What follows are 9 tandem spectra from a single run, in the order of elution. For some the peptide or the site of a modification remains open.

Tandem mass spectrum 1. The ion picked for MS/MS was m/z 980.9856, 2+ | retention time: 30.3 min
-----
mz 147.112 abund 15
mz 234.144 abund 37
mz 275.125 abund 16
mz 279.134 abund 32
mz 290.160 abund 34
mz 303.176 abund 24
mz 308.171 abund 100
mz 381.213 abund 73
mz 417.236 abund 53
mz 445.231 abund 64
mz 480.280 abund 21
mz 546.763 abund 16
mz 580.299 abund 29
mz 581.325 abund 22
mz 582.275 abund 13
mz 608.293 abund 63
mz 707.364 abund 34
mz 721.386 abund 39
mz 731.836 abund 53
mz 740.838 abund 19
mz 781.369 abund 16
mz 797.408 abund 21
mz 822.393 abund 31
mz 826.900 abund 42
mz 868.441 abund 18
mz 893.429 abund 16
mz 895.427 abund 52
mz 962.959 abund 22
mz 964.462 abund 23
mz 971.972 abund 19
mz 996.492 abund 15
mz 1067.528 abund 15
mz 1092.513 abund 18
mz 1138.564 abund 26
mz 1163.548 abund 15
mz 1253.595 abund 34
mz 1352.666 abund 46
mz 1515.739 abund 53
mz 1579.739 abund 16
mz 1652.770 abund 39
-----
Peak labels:
308.171	b3
381.213	y3
445.231	b4
608.293	b5
417.236	a4
731.836	b14-H2O(2+)
1515.739	y14
895.427	y16(2+)
1352.666	y13
826.900	y15(2+)
1652.770	y15
234.144	y2
290.160	b3-H2O
1253.595	y12
707.364	b6
822.393	b7
580.299	a5
1138.564	y11
964.462	b9
581.325	y5
480.280	y4
797.408	y7
971.972	precursor-NH3(2+)
740.838	b14(2+)
1092.513	b10
868.441	y8
275.125	int. HH
546.763	b10(2+)
1579.739	b15
893.429	b8
781.369	b15-H2O(2+)
147.112	y1
1163.548	b11
1067.528	y10
996.492	y9
582.275	b11(2+)
Candidate peptides:
- GIHHYVDAAQASETVFSK selected as M+1	confident, 99%
Calculated mass: 1958.9486 Da
From protein: Adenylate kinase (Ak2, A0A9P0CNT8)
Residues: 211-228

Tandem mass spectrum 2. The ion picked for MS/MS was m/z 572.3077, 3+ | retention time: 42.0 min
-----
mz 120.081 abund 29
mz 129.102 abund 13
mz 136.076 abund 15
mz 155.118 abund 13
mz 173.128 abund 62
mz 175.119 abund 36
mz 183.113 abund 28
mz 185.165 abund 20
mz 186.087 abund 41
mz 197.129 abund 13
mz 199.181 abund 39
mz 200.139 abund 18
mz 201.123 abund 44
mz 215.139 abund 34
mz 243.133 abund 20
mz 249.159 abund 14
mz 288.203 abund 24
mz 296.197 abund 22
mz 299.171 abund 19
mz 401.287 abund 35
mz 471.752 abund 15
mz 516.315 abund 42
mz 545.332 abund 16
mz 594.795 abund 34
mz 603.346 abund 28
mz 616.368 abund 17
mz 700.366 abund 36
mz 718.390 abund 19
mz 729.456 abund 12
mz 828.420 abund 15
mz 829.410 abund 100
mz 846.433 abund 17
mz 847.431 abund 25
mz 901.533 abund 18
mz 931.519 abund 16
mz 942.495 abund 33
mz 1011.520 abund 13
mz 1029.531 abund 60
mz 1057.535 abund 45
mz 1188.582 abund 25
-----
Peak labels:
199.181	a2
594.795	y10(2+)
1188.582	y10
136.076	imm(Y)
129.102	y1-H2O
Candidate peptides:
- ILGQ(+0.98)IPNLHMYQASK selected as M+1	unlikely, 15%
- ILGQIPNLHMYQASK selected as M+2	unlikely, 15%
The 1 Da shift has two readings: isotope or deamidation.

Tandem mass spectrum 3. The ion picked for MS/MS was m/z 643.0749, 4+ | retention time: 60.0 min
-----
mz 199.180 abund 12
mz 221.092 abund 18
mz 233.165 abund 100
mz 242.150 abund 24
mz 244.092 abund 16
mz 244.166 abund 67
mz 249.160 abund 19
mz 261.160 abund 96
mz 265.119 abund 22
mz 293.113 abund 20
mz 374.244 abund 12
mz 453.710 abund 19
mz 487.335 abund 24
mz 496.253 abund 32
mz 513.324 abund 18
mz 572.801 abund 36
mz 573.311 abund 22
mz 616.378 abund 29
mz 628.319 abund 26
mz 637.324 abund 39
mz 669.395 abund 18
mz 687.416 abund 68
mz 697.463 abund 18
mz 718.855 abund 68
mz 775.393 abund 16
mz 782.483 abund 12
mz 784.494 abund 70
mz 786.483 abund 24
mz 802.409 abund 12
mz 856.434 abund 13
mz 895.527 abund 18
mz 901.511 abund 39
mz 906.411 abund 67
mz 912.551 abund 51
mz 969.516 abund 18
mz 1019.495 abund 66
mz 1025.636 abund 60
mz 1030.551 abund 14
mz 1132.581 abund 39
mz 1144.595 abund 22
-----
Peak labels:
718.855	y12(2+)
687.416	y6
906.411	b7
1019.495	b8
637.324	y11(2+)
901.511	y8
1132.581	b9
572.801	y10(2+)
616.378	y5
628.319	y11-H2O(2+)
786.483	y7
487.335	y4
265.119	int. YE-CO
1144.595	y10
293.113	int. YE
453.710	b7(2+)
221.092	b2
775.393	y13(2+)
244.092	int. EN
1030.551	y9
802.409	y20(3+)
Candidate peptides:
- YGLWRDDILYENEDVAEALKR selected as M+1	confident, 99%
Calculated mass: 2567.2656 Da
From protein: Cytochrome b-c1 complex subunit 7 (PSYICH_LOCUS14193, A0A9P0GG24)
Residues: 28-48

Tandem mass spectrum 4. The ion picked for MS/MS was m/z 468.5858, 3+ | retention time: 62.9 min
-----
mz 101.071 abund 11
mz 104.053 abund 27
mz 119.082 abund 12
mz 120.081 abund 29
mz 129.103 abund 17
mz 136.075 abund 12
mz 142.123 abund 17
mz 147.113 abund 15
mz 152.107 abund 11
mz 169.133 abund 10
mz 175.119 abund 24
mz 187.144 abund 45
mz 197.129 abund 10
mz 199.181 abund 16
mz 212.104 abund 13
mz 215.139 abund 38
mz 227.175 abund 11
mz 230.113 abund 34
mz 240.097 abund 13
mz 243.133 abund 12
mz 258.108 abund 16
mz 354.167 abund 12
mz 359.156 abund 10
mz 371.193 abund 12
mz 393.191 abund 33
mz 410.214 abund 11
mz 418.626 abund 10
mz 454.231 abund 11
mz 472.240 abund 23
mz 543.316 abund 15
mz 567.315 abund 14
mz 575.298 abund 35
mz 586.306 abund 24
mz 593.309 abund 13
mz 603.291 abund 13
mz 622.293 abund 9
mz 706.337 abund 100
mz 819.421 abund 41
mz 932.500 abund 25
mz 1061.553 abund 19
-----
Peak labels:
706.337	y6
187.144	a2
819.421	y7
215.139	b2
575.298	y5
230.113	int. TQ
393.191	y3
104.053	imm(M)
932.500	y8
175.119	y1
586.306	y10-H2O(2+)
472.240	b4
1061.553	y9
199.181	int. LL-CO
258.108	int. QE
567.315	b5-H2O
240.097	int. QE-H2O
212.104	int. TQ-H2O
371.193	int. QEL
243.133	int. EL
101.071	imm(Q)
454.231	b4-H2O
227.175	int. LL
410.214	y7(2+)
359.156	int. TQE
197.129	b2-H2O
Candidate peptides:
- LTQELLMS(-18.01)LSMR	probable, 85%
Calculated mass: 1402.7312 Da
From protein: Uncharacterized protein (PSYICH_LOCUS665, A0A9P0CKB1)
Residues: 120-131

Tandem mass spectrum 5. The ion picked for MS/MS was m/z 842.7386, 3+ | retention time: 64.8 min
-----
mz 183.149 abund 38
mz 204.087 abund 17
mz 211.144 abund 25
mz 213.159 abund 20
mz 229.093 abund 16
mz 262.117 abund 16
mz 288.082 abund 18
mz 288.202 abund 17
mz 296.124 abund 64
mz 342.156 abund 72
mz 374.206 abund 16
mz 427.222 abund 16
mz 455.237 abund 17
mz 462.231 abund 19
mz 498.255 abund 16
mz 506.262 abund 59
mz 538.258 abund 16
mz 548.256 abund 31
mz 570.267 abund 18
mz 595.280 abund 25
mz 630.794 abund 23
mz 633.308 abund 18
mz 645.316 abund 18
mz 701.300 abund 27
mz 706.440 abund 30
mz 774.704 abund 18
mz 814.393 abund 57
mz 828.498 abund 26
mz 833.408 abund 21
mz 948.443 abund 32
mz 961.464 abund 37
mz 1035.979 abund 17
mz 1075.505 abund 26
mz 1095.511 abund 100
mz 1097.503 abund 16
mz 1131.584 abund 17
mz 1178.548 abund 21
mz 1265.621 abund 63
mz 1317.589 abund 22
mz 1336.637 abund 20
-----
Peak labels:
1095.511	y8
342.156	b3
1265.621	y10
814.393	b7
961.464	b8
948.443	y7
548.256	y8(2+)
701.300	b6
1075.505	b9
595.280	b10(2+)
630.794	b11(2+)
1317.589	b12
833.408	y6
1336.637	y11
462.231	y3
570.267	b5
633.308	y10(2+)
1035.979	y17(2+)
455.237	b4
538.258	b9(2+)
229.093	int. NN
262.117	int. FN
Candidate peptides:
- FGHIDMLFNNAGIFDENKWEK selected as M+1	confident, 99%
Calculated mass: 2524.1845 Da
From protein: Alcohol dehydrogenase (PSYICH_LOCUS6106, A0A9P0CR69)
Residues: 96-116

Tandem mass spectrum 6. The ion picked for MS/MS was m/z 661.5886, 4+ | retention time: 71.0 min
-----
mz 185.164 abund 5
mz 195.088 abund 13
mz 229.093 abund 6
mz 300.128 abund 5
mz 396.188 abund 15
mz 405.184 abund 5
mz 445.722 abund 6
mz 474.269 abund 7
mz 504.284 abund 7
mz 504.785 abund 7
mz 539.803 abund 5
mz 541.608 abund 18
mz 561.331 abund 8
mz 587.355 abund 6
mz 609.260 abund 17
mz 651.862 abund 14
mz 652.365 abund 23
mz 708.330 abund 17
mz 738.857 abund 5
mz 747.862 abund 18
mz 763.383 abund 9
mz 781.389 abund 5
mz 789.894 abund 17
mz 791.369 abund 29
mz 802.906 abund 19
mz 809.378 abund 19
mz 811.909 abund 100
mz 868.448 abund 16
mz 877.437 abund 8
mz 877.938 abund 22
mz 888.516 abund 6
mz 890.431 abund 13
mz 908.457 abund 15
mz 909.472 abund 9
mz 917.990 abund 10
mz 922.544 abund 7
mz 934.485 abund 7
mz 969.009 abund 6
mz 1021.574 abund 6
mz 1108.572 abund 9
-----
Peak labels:
811.909	y15(2+)
791.369	b8-H2O
809.378	b8
802.906	y15-H2O(2+)
708.330	b7
609.260	b6
868.448	y16(2+)
908.457	b9
396.188	b8-H2O(2+)
195.088	b2
890.431	b9-H2O
917.990	y17(2+)
763.383	y14(2+)
909.472	y17-NH3(2+)
561.331	y5
445.722	b9-H2O(2+)
781.389	a8
405.184	b4-H2O
Candidate peptides:
- GHVEADVTVIPLEEGQGTLVGPIFK + a calcium ion in place of two protons (+37.947 Da) (site open)	possible, 40%

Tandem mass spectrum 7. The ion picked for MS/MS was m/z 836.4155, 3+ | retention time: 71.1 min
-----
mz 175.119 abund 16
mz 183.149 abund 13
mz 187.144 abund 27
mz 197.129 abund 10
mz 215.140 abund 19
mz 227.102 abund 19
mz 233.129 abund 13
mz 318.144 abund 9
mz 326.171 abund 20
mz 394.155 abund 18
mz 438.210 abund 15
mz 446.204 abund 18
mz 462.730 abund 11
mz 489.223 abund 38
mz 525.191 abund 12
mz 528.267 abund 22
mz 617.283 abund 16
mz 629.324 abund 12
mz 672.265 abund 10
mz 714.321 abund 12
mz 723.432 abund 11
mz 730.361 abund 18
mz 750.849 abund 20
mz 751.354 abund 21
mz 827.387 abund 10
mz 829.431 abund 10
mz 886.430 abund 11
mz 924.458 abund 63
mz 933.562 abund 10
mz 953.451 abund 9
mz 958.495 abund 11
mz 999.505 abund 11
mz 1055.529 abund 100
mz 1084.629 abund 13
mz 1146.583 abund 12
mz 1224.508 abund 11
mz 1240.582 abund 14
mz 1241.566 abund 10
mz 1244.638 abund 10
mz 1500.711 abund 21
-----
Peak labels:
1055.529	y9
489.223	y4
528.267	y9(2+)
326.171	int. PEV
730.361	y6
446.204	b5-H2O
175.119	y1
617.283	y5
1224.508	b11
829.431	y7
Candidate peptides:
- YGGVSTIEEC(+57.02)QLLPEVLQPGC(+57.02)R selected as M+2	probable, 90%
Calculated mass: 2504.2039 Da
From protein: Cellulase (PSYICH_LOCUS12402, A0A9P0CYL9)
Residues: 188-209

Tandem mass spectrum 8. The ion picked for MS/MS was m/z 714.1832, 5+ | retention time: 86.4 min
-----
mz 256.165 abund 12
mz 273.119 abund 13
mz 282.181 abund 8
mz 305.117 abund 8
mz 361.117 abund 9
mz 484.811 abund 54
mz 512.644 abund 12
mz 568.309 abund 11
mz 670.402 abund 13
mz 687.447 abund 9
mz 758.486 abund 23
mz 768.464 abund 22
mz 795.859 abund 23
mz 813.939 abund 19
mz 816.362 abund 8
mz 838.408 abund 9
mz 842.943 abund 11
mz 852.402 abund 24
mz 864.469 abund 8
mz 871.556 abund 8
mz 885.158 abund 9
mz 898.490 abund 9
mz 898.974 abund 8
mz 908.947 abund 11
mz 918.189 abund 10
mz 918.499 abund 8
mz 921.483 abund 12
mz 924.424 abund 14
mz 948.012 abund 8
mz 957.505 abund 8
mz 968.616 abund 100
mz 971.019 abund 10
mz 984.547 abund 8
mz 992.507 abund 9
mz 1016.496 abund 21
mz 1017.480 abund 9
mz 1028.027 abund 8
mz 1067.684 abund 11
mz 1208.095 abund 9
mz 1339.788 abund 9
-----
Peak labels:
968.616	y9
484.811	y9(2+)
758.486	y7
768.464	y15(2+)
273.119	int. NSA
670.402	y13(2+)
256.165	b3
512.644	y15(3+)
1067.684	y10
568.309	int. PVNSAV
1339.788	y13
361.117	int. AEC(+57.02)
687.447	y6
984.547	y29(3+)
871.556	y8
816.362	b8
282.181	int. PIA
Candidate peptides:
- ALAEC(+57.02)AAEVAPDALIGIITNPVNSAVPIAAEVLKK with a potassium ion in place of a proton (+37.956 Da) (unlocalised)	possible, 40%

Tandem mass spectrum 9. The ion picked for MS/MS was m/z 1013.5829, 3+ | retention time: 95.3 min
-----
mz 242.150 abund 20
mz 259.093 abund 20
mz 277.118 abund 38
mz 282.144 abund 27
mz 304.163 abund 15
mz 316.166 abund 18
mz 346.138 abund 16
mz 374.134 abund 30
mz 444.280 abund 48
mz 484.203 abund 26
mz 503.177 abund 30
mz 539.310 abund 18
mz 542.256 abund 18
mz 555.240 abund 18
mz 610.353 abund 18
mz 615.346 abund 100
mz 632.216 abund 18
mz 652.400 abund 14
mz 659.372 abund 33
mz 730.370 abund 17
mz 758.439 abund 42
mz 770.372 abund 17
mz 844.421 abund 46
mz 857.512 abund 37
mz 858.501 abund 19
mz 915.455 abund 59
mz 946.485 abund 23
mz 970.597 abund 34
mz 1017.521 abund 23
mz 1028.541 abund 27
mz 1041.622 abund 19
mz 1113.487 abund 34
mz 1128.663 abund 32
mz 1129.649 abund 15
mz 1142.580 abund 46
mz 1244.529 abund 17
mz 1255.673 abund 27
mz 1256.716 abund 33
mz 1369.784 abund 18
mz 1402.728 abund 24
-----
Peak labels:
444.280	y4
758.439	y7
857.512	y8
970.597	y9
659.372	y6
1256.716	y12
1128.663	y11
1017.521	b10
946.485	b9
1041.622	y10
316.166	b3-H2O
1369.784	y13
652.400	int. PTVLQL
Candidate peptides:
- VSFLLDDGVAPTVLQLLQSALVVNTPSLK selected as M+1	probable, 90%
Calculated mass: 3036.7111 Da
From protein: UBR-type domain-containing protein (PSYICH_LOCUS7498, A0A9P0GEA6)
Residues: 3324-3352

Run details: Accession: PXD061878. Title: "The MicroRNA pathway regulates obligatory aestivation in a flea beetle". Biological source: Psylliodes chrysocephalus. Sample conditions: material: whole body, adult females (pool of 4). Proteins were subjected to digestion with trypsin. Mass spectrometer Q Exactive, fragmentation HCD.